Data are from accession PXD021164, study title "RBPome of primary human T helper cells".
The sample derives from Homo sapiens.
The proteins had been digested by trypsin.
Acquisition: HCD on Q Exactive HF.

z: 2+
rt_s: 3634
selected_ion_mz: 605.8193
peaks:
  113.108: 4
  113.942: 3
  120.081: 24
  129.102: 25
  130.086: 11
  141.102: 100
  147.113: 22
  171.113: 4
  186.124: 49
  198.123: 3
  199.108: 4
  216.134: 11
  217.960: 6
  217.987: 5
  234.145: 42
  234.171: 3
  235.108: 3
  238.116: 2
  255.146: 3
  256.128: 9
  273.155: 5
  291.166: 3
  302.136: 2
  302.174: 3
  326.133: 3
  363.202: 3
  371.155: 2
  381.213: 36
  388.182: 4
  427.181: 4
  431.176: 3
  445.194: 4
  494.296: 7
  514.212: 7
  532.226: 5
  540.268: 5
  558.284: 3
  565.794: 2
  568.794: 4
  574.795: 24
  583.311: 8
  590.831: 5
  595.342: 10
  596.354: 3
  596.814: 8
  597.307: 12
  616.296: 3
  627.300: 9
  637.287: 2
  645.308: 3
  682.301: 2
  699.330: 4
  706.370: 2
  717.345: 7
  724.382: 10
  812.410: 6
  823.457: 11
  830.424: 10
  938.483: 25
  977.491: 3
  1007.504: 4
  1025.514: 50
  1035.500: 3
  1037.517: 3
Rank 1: (cam)-KSDVETIFSK
Posterior probability: 0.65
Alternatives: K(cam)SDVETIFSK 0.25
The site of the modification is ambiguous.
Source protein: RNA-binding protein Raly (RALY, Q9UKM9) | Position in protein: 35-44 | Species: Homo sapiens | Neutral mass: 1209.624 Da
Explained peaks, taking the likeliest candidate: 147.113 y1, 234.145 y2, 381.213 y3, 494.296 y4, 595.342 y5, 724.382 y6, 823.457 y7, 938.483 y8, 1025.514 y9, 186.124 b1, 273.155 b2, 388.182 b3, 616.296 b5, 717.345 b6, 830.424 b7, 977.491 b8, 129.102 y1-H2O, 130.086 y1-NH3, 216.134 y2-H2O, 363.202 y3-H2O, 706.370 y6-H2O, 1007.504 y9-H2O, 255.146 b2-H2O, 256.128 b2-NH3, 371.155 b3-NH3, 699.330 b6-H2O, 812.410 b7-H2O, 596.814 prec-H2O²⁺, 597.307 prec-NH3²⁺, 235.108 internal-FS, 302.136 internal-SDV, 431.176 internal-SDVE, 445.194 internal-DVET, 120.081 immonium F